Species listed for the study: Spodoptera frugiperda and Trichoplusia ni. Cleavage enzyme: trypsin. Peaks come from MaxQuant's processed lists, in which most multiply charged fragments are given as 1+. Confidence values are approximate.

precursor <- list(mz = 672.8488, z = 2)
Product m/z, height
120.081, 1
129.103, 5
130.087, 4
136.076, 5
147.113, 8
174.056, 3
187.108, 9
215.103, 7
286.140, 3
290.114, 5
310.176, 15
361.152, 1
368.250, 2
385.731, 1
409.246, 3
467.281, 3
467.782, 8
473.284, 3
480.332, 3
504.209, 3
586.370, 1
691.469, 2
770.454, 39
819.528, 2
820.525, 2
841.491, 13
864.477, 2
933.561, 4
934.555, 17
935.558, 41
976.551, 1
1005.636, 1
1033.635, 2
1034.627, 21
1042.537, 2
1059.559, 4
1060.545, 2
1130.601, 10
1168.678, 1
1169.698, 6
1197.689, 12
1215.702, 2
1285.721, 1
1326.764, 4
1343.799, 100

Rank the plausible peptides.
DVAW[Dioxidation]APSLGLQR
Conf.: strong

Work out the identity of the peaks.
187.108	a2
215.103	b2
286.140	b3
361.152	AW[Dioxidation]A internal
385.731	y7^2
473.284	y4
504.209	b4
586.370	y5
770.454	y7
841.491	y8
1042.537	b10
1059.559	y9
1130.601	y10

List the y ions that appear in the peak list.
y4, y5, y7, y8, y9 and y10.

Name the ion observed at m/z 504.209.
That's b4 at m/z 504.209, in other words the first 4 residues (DVAW), charge 1+.

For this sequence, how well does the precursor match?
The theoretical value, m/z 672.8490, yields a relative error of -0.2 ppm.